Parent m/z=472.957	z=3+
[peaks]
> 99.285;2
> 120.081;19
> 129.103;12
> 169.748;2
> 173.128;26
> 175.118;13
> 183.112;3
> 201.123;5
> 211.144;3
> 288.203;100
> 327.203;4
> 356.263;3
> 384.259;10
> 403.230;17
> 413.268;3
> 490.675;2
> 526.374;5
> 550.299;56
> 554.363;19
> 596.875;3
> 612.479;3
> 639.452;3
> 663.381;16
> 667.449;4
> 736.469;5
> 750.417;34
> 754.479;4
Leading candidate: KVGVIGLSLFDLR (0.99)
Modified residues: none | Molecular formula: C66H113N17O17 | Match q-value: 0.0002 | Taxon: Verticillium dahliae | Neutral mass: 1415.849 Da | Residues the ladder does not order: K1-V4, I5-G6
Explained peaks:
m/z 175.118: y1
m/z 288.203: y2
m/z 403.230: y3
m/z 550.299: y4
m/z 663.381: y5
m/z 750.417: y6
m/z 384.259: b4
m/z 554.363: b6
m/z 667.449: b7
m/z 754.479: b8
m/z 211.144: b2-17
m/z 736.469: b8-18
m/z 356.263: a4
m/z 526.374: a6
m/z 639.452: a7
m/z 173.128: internal LS-28
m/z 183.112: internal LS-18
m/z 201.123: internal LS
m/z 327.203: internal GVIG
m/z 120.081: F immonium

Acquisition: The sample under study is from Verticillium dahliae JR2. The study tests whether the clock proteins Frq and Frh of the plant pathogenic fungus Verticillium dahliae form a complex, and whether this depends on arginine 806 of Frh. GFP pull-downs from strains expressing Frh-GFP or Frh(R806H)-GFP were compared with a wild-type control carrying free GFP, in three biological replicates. Sample details: strain: JR2; material: mycelium; medium: simulated xylem medium; time: 2 days; extract: GFP pull-down eluate. Peptides were generated by digestion with trypsin. Mass spectrometer: Q Exactive HF. Processing: isotope clusters collapsed and converted to charge 1; other peaks left as measured.